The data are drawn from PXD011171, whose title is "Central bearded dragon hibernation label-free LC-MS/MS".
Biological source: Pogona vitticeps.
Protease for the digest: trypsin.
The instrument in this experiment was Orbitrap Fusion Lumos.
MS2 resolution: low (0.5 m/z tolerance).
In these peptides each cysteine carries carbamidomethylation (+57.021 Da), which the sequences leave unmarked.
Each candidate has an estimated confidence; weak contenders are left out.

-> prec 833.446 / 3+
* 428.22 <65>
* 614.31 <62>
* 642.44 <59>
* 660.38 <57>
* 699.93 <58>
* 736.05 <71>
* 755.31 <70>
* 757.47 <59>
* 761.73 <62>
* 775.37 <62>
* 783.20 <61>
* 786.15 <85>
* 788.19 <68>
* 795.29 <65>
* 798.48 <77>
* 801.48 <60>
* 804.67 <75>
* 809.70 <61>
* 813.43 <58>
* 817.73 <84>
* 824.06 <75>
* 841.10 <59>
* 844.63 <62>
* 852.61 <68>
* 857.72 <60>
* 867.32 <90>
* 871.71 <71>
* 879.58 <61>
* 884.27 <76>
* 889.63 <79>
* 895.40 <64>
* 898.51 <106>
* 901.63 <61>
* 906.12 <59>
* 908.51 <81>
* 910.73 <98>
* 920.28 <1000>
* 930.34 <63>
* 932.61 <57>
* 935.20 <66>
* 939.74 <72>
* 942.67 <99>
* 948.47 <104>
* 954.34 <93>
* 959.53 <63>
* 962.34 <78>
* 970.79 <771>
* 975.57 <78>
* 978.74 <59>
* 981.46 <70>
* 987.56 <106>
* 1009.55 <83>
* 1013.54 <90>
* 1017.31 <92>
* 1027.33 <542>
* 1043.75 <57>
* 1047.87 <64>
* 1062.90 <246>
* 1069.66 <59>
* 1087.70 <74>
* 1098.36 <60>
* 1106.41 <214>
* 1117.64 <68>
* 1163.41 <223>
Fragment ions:
y10: 987.56
y17++: 871.71
y18++: 920.28
y19++: 970.79
y20++: 1027.33
y21++: 1062.90
y22++: 1106.41
y23++: 1163.41
b7: 660.38
b8: 757.47
b5-H2O: 428.22
Top hit: ATDSALTPAVSIREVGPAGATKTER, probability 0.99
PTMs: none
Formula: C105H180N32O38
Monoisotopic mass: 2497.3136 Da
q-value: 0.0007
From protein: Phosphorylase b kinase regulatory subunit (PHKA1, A0ABM5EWK5)
Observed mass: 2497.316 Da
Order not fixed by the main ion series: A1-T2, A9-V15, G16-R25